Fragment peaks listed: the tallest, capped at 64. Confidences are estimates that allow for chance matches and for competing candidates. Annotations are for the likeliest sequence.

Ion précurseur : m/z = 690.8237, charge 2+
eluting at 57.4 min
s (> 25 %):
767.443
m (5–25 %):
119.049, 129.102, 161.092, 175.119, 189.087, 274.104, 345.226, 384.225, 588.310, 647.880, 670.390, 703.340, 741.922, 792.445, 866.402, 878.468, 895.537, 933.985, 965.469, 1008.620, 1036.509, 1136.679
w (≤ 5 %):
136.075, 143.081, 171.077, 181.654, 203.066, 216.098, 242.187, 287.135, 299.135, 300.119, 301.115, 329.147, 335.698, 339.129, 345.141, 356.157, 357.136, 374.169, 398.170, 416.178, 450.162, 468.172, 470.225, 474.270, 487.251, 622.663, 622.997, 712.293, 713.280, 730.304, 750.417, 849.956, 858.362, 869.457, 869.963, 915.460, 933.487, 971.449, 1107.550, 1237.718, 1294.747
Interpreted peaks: y1 (175.119), y6 (588.310), y7 (703.340), y8 (866.402), y9 (965.469), y10 (1036.509), y11 (1107.550), b2 (203.066), b3 (274.104), b4 (345.141), b5 (416.178), y2-NH3 (287.135), b5-H2O (398.170), immonium Y (136.075)
Possible sequences:
1. SDAAAVYDAAAAER (prob. 0.99)
Intensity explained: 19%
Cleavages seen: 8 of 13
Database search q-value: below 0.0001
Source protein: Possible conserved membrane protein (Rv3693, O69661)
Position in protein: 383-396
Precursor neutral mass: 1379.633 Da
Residues the ladder does not order: S1-D2, A9-E13
Apparently also in the isolation window: TSQGDTTSGTQLKPPVEAVR (3+), giving b2 (189.087), y3 (345.226), b4 (374.169), y4 (474.270), y6 (670.390), y7 (767.443), y8 (895.537), y9 (1008.620), y10 (1136.679), y12 (1294.747)

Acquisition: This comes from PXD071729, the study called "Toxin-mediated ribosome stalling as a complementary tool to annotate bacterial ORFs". The material is from Mycobacterium tuberculosis H37Rv. Proteolysis was carried out with trypsin. Acquired on Orbitrap Eclipse.